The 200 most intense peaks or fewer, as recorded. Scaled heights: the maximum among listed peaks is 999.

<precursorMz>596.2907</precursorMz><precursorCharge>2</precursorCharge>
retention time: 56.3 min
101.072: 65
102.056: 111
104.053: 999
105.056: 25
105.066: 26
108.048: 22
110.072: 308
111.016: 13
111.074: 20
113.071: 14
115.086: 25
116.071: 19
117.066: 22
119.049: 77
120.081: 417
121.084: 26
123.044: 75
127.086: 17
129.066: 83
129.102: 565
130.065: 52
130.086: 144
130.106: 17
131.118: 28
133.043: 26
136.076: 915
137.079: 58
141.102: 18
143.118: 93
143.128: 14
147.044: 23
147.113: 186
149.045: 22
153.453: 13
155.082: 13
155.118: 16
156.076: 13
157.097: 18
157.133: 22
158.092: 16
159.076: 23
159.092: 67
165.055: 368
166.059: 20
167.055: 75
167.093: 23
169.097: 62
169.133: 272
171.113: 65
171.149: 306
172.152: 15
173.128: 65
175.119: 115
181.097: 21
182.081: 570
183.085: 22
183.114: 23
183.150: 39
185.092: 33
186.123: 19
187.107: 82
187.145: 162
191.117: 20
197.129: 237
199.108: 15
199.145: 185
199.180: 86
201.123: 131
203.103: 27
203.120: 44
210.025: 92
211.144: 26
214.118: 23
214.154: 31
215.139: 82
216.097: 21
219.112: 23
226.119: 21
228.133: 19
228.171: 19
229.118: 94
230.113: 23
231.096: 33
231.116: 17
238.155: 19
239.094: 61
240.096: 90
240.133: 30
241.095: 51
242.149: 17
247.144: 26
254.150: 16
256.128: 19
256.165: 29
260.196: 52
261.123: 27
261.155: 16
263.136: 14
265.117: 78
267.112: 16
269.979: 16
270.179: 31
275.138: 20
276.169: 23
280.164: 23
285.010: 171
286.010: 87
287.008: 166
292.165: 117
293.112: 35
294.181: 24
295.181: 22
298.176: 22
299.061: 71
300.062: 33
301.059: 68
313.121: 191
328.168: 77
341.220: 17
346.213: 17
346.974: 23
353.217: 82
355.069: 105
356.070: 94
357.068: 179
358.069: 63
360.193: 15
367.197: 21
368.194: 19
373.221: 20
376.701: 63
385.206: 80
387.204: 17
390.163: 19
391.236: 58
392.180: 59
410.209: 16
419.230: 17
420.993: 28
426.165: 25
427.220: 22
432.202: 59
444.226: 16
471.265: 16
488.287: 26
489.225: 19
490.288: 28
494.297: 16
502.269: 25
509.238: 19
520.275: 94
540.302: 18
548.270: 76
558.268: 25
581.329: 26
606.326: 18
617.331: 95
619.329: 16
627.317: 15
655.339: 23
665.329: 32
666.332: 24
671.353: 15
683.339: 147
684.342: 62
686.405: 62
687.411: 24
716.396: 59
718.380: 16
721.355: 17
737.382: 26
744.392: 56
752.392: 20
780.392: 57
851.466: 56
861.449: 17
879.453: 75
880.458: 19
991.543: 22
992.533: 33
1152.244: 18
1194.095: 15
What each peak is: 102.06 immonium E | 104.05 immonium M | 105.06 immonium M+i | 136.08 immonium Y | 137.08 immonium Y+i | 182.08 y1 | 183.09 y1+i | 275.14 b2-NH3 | 292.17 b2 | 313.12 y2 | 328.17 int PVM | 360.19 int YPV | 373.22 b3-H2O | 390.16 int EYP | 391.24 b3 | 392.18 int VEY | 502.27 b4-H2O | 509.24 y4 | 520.28 b4 | 665.33 b5-H2O | 666.33 b5-H2O+i | 683.34 b5 | 684.34 b5+i | 752.39 a6 | 780.39 b6 | 851.47 a7 | 861.45 b7-H2O | 879.45 b7 | 880.46 b7+i
Plausible peptides:
* YKVEYPVMY, probability 0.99
Precursor error: -1.1 ppm; Intensity explained: 31%; Cleavages seen: 7 of 8; Species: Mus musculus; Order not fixed by the main ion series: Y1-K2

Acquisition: The sample analysed here came from Mus musculus. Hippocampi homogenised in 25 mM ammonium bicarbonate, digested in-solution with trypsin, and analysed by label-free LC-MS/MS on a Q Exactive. Sample conditions: strain: C57BL/6J; material: hippocampus; time: 7 days after status epilepticus induction. Digestion was done with trypsin. Instrument = Q Exactive.